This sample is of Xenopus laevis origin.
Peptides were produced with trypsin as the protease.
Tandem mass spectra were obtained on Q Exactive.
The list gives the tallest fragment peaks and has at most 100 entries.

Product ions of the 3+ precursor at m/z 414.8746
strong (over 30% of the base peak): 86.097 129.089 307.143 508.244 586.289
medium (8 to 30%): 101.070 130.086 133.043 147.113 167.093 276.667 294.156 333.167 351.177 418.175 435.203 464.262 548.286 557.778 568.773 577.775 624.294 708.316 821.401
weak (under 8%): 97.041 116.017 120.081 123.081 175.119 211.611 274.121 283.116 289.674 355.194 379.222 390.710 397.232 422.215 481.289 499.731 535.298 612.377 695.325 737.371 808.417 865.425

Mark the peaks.
147.113 y1
307.143 y2
435.203 y3
548.286 y4
708.316 y5
821.401 y6
508.244 y7++
557.778 y8++
586.289 y9++
422.215 b4
211.611 b4++
535.298 b5
695.325 b6
808.417 b7
130.086 y1-NH3
418.175 y3-NH3
499.731 y7-NH3++
577.775 y9-NH3++
101.070 a2
274.121 int LC[Carbamidomethyl]
294.156 int VH[Carbamidomethyl]
351.177 int GVH[Carbamidomethyl]
464.262 int GVH[Carbamidomethyl]L
86.097 immonium L/I
133.043 immonium C(cam)

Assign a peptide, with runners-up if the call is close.
AGVH[Carbamidomethyl]LC[Carbamidomethyl]IQC[Carbamidomethyl]K (90%)

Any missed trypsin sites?
There are none.

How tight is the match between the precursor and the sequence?
+0.9 ppm, based on a calculated m/z of 414.8742.

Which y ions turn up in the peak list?
y1, y2, y3, y4, y5, y6, y7, y8 and y9.

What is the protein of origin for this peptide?
Vitellogenin-A2 (P18709), residues 997 to 1006; the same sequence is also encoded elsewhere (other genes: 1).